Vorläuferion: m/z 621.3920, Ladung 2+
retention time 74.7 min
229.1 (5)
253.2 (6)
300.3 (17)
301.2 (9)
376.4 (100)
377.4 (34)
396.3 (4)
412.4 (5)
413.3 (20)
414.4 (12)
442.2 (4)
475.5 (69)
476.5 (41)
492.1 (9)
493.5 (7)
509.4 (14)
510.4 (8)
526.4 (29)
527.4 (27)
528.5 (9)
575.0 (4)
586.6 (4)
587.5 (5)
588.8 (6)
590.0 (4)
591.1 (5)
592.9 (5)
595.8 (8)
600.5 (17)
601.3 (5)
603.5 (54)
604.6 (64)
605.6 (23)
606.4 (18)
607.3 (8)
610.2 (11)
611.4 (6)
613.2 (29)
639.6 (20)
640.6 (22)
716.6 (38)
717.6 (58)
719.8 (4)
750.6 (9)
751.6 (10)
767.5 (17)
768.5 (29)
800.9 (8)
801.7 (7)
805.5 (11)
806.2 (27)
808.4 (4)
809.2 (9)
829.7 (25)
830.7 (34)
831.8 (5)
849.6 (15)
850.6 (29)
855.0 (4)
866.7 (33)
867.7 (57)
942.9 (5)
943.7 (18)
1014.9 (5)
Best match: NNALLLQVK[TMT6plex]
Est. probability: 99%
Close rivals: none in contention
Mods: a TMT 6/10/11-plex tag on K9
Formula: C53[13C]4H101N14[15N]O15
Calculated monoisotopic mass: 1240.7706 Da
Error: -0.9 ppm
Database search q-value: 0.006
From protein: Titin (Ttn, A2ASS6)
Protein positions: 9190-9198
Organism: Mus musculus
Fragment assignments:
229.1 (5) <b2>
253.2 (6) <unassigned>
300.3 (17) <b3>
301.2 (9) <unassigned>
376.4 (100) <y1>
377.4 (34) <y1 M+1>
396.3 (4) <b4-NH3>
412.4 (5) <unassigned>
413.3 (20) <b4>
414.4 (12) <unassigned>
442.2 (4) <unassigned>
475.5 (69) <y2>
476.5 (41) <unassigned>
492.1 (9) <unassigned>
493.5 (7) <unassigned>
509.4 (14) <b5-NH3>
510.4 (8) <unassigned>
526.4 (29) <b5>
527.4 (27) <unassigned>
528.5 (9) <unassigned>
575.0 (4) <unassigned>
586.6 (4) <unassigned>
587.5 (5) <unassigned>
588.8 (6) <unassigned>
590.0 (4) <unassigned>
591.1 (5) <unassigned>
592.9 (5) <unassigned>
595.8 (8) <unassigned>
600.5 (17) <unassigned>
601.3 (5) <unassigned>
603.5 (54) <y3>
604.6 (64) <unassigned>
605.6 (23) <unassigned>
606.4 (18) <unassigned>
607.3 (8) <unassigned>
610.2 (11) <unassigned>
611.4 (6) <unassigned>
613.2 (29) <unassigned>
639.6 (20) <b6>
640.6 (22) <unassigned>
716.6 (38) <y4>
717.6 (58) <unassigned>
719.8 (4) <unassigned>
750.6 (9) <b7-NH3>
751.6 (10) <unassigned>
767.5 (17) <b7>
768.5 (29) <unassigned>
800.9 (8) <unassigned>
801.7 (7) <unassigned>
805.5 (11) <unassigned>
806.2 (27) <unassigned>
808.4 (4) <unassigned>
809.2 (9) <unassigned>
829.7 (25) <y5>
830.7 (34) <unassigned>
831.8 (5) <unassigned>
849.6 (15) <b8-NH3>
850.6 (29) <unassigned>
855.0 (4) <unassigned>
866.7 (33) <b8>
867.7 (57) <unassigned>
942.9 (5) <y6>
943.7 (18) <unassigned>
1014.9 (5) <unassigned>

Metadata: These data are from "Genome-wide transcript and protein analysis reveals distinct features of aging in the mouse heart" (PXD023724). Species sampled: Mus musculus. Conditions of this sample: strain: Diversity Outbred; material: heart; mixed in run: 10 mice of ages 6, 12 and 18 months, both sexes. Proteins were digested with trypsin. Which instrument and fragmentation? Orbitrap Fusion and CID. MS2 resolution: low (0.5 m/z tolerance).